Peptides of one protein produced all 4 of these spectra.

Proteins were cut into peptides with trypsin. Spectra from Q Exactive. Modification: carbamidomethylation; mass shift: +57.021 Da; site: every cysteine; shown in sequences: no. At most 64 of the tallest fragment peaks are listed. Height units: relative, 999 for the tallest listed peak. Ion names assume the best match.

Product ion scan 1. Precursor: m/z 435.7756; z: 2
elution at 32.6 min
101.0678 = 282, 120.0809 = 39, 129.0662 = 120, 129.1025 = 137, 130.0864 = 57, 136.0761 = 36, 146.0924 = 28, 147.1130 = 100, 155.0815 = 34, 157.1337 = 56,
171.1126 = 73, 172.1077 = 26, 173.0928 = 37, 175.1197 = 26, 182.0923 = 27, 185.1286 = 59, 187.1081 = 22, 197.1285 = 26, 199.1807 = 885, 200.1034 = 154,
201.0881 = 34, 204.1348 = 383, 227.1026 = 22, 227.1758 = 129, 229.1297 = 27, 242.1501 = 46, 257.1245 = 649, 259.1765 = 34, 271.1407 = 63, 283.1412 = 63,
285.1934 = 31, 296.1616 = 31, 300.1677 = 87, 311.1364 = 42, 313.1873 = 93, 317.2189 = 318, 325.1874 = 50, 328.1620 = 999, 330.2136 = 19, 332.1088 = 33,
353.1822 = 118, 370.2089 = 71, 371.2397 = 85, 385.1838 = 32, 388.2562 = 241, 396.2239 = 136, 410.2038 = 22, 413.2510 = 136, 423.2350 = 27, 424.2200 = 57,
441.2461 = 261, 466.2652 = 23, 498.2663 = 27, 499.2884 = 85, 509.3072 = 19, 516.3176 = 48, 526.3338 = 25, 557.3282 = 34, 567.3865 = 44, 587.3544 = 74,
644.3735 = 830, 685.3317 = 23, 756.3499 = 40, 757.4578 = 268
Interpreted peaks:
129.0662 int(GA)
129.1025 y1-H2O
130.0864 y1-NH3
147.1130 y1
157.1337 int(AI-CO)
171.1126 int(LG)
172.1077 int(AQ-CO)
185.1286 int(AI)
187.1081 y2-NH3
199.1807 a2
200.1034 int(AQ)
204.1348 y2
227.1758 b2
242.1501 int(LGA)
257.1245 int(GAQ)
271.1407 int(AQA)
313.1873 int(QAI)
317.2189 y3
328.1620 int(GAQA)
370.2089 int(LGAQ)
388.2562 y4
466.2652 b5-NH3
499.2884 y5-NH3
516.3176 y5
587.3544 y6
644.3735 y7
757.4578 y8
Best hit: ILGAQAIGK [very strong]

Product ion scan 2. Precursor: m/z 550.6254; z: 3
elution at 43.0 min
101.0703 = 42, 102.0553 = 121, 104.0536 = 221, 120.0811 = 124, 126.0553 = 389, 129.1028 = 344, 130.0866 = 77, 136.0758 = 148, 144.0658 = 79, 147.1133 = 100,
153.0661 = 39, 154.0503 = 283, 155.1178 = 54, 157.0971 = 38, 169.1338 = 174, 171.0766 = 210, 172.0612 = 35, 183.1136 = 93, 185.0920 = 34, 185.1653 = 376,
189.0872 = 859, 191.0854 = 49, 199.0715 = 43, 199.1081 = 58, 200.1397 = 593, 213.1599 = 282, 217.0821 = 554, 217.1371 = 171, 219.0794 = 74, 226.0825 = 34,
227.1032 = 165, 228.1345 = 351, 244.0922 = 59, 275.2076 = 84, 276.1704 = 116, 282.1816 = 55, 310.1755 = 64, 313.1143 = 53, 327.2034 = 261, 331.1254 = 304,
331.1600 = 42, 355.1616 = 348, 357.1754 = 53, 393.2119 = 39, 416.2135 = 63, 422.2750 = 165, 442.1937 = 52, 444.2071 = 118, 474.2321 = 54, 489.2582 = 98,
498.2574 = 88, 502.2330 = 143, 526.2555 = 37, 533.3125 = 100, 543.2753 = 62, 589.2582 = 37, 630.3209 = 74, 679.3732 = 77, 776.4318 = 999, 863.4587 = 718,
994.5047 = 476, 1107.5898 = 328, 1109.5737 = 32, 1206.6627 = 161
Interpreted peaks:
101.0703 immonium Q
102.0553 immonium E
104.0536 immonium M
120.0811 immonium F
129.1028 y1-H2O
130.0866 y1-NH3
147.1133 y1
157.0971 int(SP-CO)
185.0920 int(SP)
185.1653 int(LV-CO)
189.0872 a2
191.0854 int(MS-CO)
199.0715 b2-H2O
199.1081 int(PE-CO)
200.1397 int(NL-CO)
213.1599 int(LV)
217.0821 b2
219.0794 int(MS)
226.0825 int(EN-H2O)
227.1032 int(PE)
228.1345 int(NL)
244.0922 int(EN)
275.2076 y2
276.1704 int(FK)
313.1143 b3-H2O
327.2034 int(NLV)
331.1254 b3
355.1616 int(PEQ)
357.1754 int(ENL)
416.2135 a4
422.2750 y3
442.1937 int(SPEQ)
444.2071 b4
502.2330 int(PEQF)
526.2555 b5-NH3
533.3125 y4-NH3
543.2753 b5
630.3209 int(PEQFK)
679.3732 y5
776.4318 y6
863.4587 y7
994.5047 y8
1107.5898 y9
1206.6627 y10
Best hit: SENLVLMSPEQFKK [very strong]

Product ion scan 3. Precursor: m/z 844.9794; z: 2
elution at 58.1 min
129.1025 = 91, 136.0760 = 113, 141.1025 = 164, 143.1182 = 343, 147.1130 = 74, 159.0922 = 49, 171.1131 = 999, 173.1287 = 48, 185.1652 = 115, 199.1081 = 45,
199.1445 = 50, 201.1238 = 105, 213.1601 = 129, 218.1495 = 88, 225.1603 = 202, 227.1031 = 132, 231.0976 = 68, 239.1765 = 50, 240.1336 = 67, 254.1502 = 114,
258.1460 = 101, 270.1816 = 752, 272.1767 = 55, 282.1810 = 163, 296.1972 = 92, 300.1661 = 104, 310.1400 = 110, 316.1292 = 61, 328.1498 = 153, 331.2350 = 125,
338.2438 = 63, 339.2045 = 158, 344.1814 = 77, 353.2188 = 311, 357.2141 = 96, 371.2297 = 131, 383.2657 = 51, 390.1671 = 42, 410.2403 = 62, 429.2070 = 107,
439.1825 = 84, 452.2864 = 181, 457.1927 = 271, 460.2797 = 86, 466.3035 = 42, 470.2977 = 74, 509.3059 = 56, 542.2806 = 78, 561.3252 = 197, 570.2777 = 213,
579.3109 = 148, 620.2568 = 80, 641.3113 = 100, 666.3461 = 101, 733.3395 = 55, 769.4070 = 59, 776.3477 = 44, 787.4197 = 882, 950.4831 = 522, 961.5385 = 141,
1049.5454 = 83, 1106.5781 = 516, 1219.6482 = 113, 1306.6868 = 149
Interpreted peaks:
129.1025 y1-H2O
136.0760 immonium Y
143.1182 a2
147.1130 y1
171.1131 b2
185.1652 int(VL-CO)
199.1081 int(PE-CO)
199.1445 int(VV)
201.1238 y2-NH3
213.1601 int(VL)
218.1495 y2
227.1031 int(PE)
231.0976 int(ET)
240.1336 int(SLG-H2O)
258.1460 int(SLG)
270.1816 b3
310.1400 int(PET-H2O)
328.1498 int(PET)
331.2350 y3
344.1814 int(TEL)
357.2141 int(SLGV)
371.2297 int(LSLG)
383.2657 b4
390.1671 int(YPE)
452.2864 b5-H2O
457.1927 int(PETE)
460.2797 y4
470.2977 b5
561.3252 y5
570.2777 int(PETEL)
641.3113 int(PETELA)
769.4070 y7-H2O
787.4197 y7
950.4831 y8
1049.5454 y9
1106.5781 y10
1219.6482 y11
1306.6868 y12
Best hit: AVVLSLGVYPETELAK [very strong]

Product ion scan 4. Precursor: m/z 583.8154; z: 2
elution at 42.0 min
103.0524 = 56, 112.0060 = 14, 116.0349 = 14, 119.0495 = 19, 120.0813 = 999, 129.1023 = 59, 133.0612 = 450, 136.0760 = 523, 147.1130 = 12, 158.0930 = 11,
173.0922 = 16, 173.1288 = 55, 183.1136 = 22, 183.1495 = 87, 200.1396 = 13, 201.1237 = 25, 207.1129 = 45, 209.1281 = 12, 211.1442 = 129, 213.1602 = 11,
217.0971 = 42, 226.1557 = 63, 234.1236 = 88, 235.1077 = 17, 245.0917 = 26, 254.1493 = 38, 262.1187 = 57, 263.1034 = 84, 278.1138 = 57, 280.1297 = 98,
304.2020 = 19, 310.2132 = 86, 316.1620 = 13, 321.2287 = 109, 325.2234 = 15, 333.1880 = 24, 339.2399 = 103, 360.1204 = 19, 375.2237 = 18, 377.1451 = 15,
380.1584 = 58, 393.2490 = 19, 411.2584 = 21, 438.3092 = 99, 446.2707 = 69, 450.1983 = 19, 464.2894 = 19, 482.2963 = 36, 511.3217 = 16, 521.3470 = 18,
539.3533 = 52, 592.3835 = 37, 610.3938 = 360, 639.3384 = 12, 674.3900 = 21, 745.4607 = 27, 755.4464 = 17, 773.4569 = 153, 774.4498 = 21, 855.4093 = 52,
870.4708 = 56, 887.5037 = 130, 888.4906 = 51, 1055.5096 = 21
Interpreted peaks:
116.0349 y1-NH3
120.0813 immonium F
133.0612 y1
136.0760 immonium Y
173.0922 int(TA)
173.1288 int(VT-CO)
183.1136 int(VT-H2O)
183.1495 int(PI-CO)
201.1237 int(VT)
207.1129 int(AY-CO)
209.1281 b2-NH3
211.1442 int(PI)
213.1602 int(IV)
226.1557 b2
235.1077 int(AY)
262.1187 y2-H2O
263.1034 y2-NH3
278.1138 int(YN)
280.1297 y2
310.2132 int(PIV)
321.2287 b3-H2O
339.2399 b3
377.1451 y3-NH3
411.2584 int(PIVT)
438.3092 b4
450.1983 int(TAYN)
482.2963 int(PIVTA)
521.3470 b5-H2O
539.3533 b5
592.3835 b6-H2O
610.3938 b6
745.4607 a7
755.4464 b7-H2O
773.4569 b7
870.4708 b8-NH3
887.5037 b8
Best hit: KPIVTAYNFN [very strong]

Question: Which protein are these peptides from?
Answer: Coenzyme A disulfide reductase (TPE_2679, S6A585, Treponema pedis).

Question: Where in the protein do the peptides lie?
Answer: SENLVLMSPEQFKK (57-70), AVVLSLGVYPETELAK (237-252), ILGAQAIGK (387-395), KPIVTAYNFN (556-565).

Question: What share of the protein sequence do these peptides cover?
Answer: 49 of its 565 residues (9%).